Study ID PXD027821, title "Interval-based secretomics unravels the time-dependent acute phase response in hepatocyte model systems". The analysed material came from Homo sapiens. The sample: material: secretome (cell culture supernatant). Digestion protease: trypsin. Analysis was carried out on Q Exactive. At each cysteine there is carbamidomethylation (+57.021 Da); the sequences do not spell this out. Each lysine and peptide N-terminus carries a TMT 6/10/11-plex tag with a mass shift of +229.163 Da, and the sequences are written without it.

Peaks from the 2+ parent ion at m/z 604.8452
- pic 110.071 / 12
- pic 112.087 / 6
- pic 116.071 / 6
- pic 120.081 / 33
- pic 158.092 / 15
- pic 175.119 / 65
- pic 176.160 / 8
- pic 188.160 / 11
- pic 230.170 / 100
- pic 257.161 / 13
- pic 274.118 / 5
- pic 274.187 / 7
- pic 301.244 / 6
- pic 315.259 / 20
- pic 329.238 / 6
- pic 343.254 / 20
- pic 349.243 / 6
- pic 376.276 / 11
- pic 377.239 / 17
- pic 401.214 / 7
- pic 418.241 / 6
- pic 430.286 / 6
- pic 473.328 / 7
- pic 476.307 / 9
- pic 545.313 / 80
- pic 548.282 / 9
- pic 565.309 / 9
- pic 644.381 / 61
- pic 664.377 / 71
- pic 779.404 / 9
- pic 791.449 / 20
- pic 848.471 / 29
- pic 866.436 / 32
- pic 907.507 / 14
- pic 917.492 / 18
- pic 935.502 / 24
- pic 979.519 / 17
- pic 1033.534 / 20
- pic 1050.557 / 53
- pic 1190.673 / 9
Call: LSDVFGSVR, firm, 99%
Molecular formula: C51[13C]4H90N13[15N]O16
Theoretical neutral mass: 1207.6764 Da
Precursor error: -0.4 ppm
Protein match: General transcription factor 3C polypeptide 4 (GTF3C4, Q9UKN8)
Measured neutral mass: 1207.676 Da
Order not fixed by the main ion series: none
Peak labels:
- pic 110.071 / 12 <none>
- pic 112.087 / 6 <immonium R-NH3>
- pic 116.071 / 6 <none>
- pic 120.081 / 33 <immonium F>
- pic 158.092 / 15 <y1-NH3>
- pic 175.119 / 65 <y1>
- pic 176.160 / 8 <none>
- pic 188.160 / 11 <none>
- pic 230.170 / 100 <tag ion>
- pic 257.161 / 13 <y2-NH3>
- pic 274.118 / 5 <none>
- pic 274.187 / 7 <y2>
- pic 301.244 / 6 <none>
- pic 315.259 / 20 <a1>
- pic 329.238 / 6 <none>
- pic 343.254 / 20 <b1>
- pic 349.243 / 6 <none>
- pic 376.276 / 11 <none>
- pic 377.239 / 17 <none>
- pic 401.214 / 7 <y4-NH3>
- pic 418.241 / 6 <y4>
- pic 430.286 / 6 <b2>
- pic 473.328 / 7 <none>
- pic 476.307 / 9 <none>
- pic 545.313 / 80 <b3>
- pic 548.282 / 9 <y5-NH3>
- pic 565.309 / 9 <y5>
- pic 644.381 / 61 <b4>
- pic 664.377 / 71 <y6>
- pic 779.404 / 9 <y7>
- pic 791.449 / 20 <b5>
- pic 848.471 / 29 <b6>
- pic 866.436 / 32 <y8>
- pic 907.507 / 14 <a7>
- pic 917.492 / 18 <b7-H2O>
- pic 935.502 / 24 <b7>
- pic 979.519 / 17 <none>
- pic 1033.534 / 20 <none>
- pic 1050.557 / 53 <none>
- pic 1190.673 / 9 <none>